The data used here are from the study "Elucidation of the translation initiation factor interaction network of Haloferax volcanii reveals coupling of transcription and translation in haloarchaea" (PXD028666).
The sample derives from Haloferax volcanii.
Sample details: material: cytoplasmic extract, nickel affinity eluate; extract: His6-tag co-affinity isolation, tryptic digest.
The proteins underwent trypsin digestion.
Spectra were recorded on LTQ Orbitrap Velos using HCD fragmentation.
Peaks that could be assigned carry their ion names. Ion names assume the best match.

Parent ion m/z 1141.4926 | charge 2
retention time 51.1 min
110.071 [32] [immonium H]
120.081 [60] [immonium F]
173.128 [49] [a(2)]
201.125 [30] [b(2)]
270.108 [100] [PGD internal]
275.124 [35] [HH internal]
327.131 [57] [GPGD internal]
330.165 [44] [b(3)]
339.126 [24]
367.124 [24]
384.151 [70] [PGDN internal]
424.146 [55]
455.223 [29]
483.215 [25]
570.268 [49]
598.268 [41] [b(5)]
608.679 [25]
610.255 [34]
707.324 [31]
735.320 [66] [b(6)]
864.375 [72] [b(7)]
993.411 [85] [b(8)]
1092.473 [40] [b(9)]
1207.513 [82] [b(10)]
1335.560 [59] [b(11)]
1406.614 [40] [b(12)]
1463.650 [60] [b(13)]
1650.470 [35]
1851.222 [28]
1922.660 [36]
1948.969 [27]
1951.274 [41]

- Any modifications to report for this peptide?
  No, none.

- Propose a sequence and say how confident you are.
  TVEMHHEEVDQAGPGDNVGFN - confident, 99%

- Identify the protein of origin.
  Elongation factor 1-alpha (tuf, A0A6C0USX6), residues 269 to 289 (not unique: other genes encoding it, 1).

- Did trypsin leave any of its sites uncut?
  None were missed.